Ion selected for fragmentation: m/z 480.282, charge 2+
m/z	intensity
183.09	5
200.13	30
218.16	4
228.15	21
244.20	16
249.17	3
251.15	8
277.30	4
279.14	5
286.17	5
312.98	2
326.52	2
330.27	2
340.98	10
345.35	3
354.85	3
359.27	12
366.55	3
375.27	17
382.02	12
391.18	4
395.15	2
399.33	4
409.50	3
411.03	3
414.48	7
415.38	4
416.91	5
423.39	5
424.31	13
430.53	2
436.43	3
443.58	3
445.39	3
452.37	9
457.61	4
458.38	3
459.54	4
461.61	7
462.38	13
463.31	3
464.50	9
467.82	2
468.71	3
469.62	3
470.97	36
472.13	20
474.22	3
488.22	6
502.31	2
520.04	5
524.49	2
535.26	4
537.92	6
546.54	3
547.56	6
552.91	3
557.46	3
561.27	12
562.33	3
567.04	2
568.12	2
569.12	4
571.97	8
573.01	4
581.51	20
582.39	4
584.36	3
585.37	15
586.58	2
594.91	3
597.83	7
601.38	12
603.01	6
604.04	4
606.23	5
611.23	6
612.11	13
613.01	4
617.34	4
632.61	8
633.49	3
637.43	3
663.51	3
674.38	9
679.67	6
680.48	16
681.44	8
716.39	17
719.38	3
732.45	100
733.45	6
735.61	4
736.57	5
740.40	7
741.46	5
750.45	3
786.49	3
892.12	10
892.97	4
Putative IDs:
- INMLILDK [0.95]
Mods: none | Elemental formula: C43H78N10O12S | Explained intensity: 36% | Bond coverage: 4 of 7 | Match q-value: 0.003 | Source protein: Cation-transporting ATPase pacS (CGI_10001897, K1R3G6) | Location: 107-114 | Neutral mass: 958.549 Da | Stretches of unproven order: I1-N2, L6-K8
Assigned peaks: 375.27 = y3, 488.22 = y4, 601.38 = y5, 732.45 = y6, 228.15 = b2, 359.27 = b3, 585.37 = b5, 584.36 = y5-NH3, 680.48 = b6-H2O, 200.13 = a2, 470.97 = p-H2O^2, 733.45 = y6 M+1

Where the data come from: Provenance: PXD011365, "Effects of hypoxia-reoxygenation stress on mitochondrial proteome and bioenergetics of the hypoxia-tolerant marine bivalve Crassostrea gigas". Sampled organism(s): Magallana gigas. The sample: material: gill mitochondria; extract: phosphoprotein-enriched mitochondrial proteins. enzyme=trypsin. Fragment tolerance: 0.5 m/z.